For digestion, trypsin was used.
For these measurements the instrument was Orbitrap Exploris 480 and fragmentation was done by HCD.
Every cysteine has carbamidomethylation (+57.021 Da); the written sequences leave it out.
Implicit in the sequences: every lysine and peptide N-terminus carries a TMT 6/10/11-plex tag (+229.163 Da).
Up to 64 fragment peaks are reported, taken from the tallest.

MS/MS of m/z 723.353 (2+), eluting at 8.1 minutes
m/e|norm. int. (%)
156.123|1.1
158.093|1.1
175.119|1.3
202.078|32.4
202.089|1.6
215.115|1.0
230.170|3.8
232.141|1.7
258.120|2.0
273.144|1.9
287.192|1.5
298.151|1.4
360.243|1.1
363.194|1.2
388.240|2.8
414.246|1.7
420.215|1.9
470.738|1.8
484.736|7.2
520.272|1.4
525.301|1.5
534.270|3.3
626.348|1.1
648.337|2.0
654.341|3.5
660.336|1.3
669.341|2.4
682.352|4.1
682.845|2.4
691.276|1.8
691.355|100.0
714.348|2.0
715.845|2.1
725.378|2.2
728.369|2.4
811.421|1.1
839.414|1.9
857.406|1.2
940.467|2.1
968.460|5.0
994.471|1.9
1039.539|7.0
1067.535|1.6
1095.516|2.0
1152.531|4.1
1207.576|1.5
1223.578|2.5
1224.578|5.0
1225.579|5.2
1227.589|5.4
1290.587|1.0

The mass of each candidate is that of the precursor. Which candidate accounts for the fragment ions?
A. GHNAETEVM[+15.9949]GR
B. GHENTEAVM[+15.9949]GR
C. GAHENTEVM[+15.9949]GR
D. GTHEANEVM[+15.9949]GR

Option D. Matching b and y ions: 9 for A, 7 for B, 9 for C and 14 for D.

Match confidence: near certain
Assigned peaks: 691.355 (precursor-CH4SO++), 484.736 (b7++), 1039.539 (a8), 968.460 (b7), 230.170 (whole tag), 654.341 (b4), 534.270 (b8++), 388.240 (b2), 728.369 (y7-CH4SO), 725.378 (b5), 940.467 (a7), 1095.516 (y10-CH4SO), 714.348 (precursor-H2O++), 420.215 (b6++), 839.414 (b6), 994.471 (y9-CH4SO), 414.246 (y4-CH4SO), 232.141 (y2), 1067.535 (b8), 525.301 (b3), 287.192 (b1), 175.119 (y1), 363.194 (b5++), 360.243 (a2), 626.348 (a4), 158.093 (y1-NH3), 811.421 (a6), 215.115 (y2-NH3)